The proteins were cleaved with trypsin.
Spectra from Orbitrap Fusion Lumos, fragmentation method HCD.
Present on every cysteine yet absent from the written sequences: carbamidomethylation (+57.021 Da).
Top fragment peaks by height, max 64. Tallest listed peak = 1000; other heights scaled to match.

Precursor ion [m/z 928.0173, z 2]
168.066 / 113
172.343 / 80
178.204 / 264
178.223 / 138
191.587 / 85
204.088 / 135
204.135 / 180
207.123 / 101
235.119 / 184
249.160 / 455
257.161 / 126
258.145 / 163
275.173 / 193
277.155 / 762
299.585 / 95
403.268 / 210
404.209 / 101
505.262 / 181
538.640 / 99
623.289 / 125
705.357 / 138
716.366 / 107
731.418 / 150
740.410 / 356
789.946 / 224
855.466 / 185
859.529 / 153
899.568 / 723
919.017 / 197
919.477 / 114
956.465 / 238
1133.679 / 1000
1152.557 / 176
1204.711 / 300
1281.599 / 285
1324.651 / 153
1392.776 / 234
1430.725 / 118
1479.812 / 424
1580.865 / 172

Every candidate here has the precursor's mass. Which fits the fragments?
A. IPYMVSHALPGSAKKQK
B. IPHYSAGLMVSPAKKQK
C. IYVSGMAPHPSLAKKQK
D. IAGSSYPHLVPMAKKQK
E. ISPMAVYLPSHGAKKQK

C (IYVSGMAPHPSLAKKQK).

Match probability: 99%
Fragment ions: {"y2": 275.173, "y3": 403.268, "y8": 899.568, "y10": 1133.679, "y11": 1204.711, "y13": 1392.776, "y14": 1479.812, "y14²⁺": 740.410, "y15²⁺": 789.946, "b2": 277.155, "b9": 956.465, "b15": 1580.865, "y2-H2O": 257.161, "y2-NH3": 258.145, "a2": 249.160, "parent-H2O²⁺": 919.017, "internal PH-CO": 207.123, "internal PH": 235.119}